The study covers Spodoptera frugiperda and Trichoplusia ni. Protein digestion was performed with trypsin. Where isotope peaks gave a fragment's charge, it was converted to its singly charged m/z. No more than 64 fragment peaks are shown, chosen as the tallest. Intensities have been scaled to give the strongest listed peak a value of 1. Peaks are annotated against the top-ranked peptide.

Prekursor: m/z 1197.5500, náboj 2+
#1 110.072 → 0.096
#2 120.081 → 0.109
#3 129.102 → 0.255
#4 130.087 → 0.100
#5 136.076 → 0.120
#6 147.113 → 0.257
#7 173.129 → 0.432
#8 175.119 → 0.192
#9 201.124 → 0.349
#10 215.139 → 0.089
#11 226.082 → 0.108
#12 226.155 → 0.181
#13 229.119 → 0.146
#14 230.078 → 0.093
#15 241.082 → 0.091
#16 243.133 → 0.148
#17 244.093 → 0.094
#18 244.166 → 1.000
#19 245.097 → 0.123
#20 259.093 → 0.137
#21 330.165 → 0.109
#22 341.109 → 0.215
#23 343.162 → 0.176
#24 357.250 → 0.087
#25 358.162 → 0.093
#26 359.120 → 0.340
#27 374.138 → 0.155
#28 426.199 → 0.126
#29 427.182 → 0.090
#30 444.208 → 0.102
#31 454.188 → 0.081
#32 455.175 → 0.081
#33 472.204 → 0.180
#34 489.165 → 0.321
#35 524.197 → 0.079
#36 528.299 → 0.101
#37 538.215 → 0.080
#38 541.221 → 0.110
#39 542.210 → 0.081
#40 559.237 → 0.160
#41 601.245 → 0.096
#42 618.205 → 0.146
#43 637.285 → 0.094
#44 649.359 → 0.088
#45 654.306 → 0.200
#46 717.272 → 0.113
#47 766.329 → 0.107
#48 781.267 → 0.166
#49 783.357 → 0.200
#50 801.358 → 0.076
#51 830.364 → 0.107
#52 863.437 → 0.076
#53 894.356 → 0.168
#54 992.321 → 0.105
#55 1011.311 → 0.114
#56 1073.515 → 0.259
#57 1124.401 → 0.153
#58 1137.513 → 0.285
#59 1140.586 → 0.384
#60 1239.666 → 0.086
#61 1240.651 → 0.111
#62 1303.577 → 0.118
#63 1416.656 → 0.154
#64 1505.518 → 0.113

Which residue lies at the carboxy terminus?
K (lysine).

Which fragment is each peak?
147.113 (y1); 244.166 (y2); 357.250 (y3); 649.359 (y5); 1137.513 (y9); 201.124 (b2); 330.165 (b3); 444.208 (b4); 559.237 (b5); 801.358 (b7); 129.102 (y1-H2O); 130.087 (y1-NH3); 226.155 (y2-H2O); 1073.515 (y9-CH4SO); 1303.577 (y11-CH4SO); 1416.656 (y12-CH4SO); 426.199 (b4-H2O); 427.182 (b4-NH3); 541.221 (b5-H2O); 542.210 (b5-NH3); 654.306 (b6-H2O); 783.357 (b7-H2O); 173.129 (a2); 341.109 (internal END-H2O); 343.162 (internal VEN); 358.162 (internal DLE); 359.120 (internal END); 374.138 (internal PM(+15.99)E); 472.204 (internal ENDL); 489.165 (internal DPM(+15.99)E); 618.205 (internal PM(+15.99)EDE); 781.267 (internal PM(+15.99)EDEY); 136.076 (imm Y)

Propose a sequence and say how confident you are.
TVENDLEIIDDPM(+15.99)EDEYIPK [confident]

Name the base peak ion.
Assignment for m/z 244.166: y2, i.e. the last 2 residues (PK), charge 1+.